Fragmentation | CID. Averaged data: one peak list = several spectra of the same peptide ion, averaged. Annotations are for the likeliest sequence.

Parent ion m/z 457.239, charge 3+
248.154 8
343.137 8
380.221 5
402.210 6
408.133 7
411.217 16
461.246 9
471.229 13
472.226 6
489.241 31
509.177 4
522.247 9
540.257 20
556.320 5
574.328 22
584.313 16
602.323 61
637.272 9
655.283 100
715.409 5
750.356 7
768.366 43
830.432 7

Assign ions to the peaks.
248.154 (y2), 411.217 (y3), 540.257 (y4), 655.283 (y5), 768.366 (y6), 402.210 (b3), 489.241 (b4), 602.323 (b5), 715.409 (b6), 830.432 (b7), 522.247 (y4-H2O), 637.272 (y5-H2O), 750.356 (y6-H2O), 471.229 (b4-H2O), 584.313 (b5-H2O), 461.246 (a4), 574.328 (a5), 408.133 (internal DEY), 509.177 (internal DEYT), 472.226 (b4-H2O M+1)

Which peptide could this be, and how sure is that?
  KLC[+57.0215]SLLDEYTK: almost certain

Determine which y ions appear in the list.
y2, y3, y4, y5 and y6.

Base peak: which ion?
The ion y5 accounts for m/z 655.283: the last 5 residues (DEYTK), charge 1+.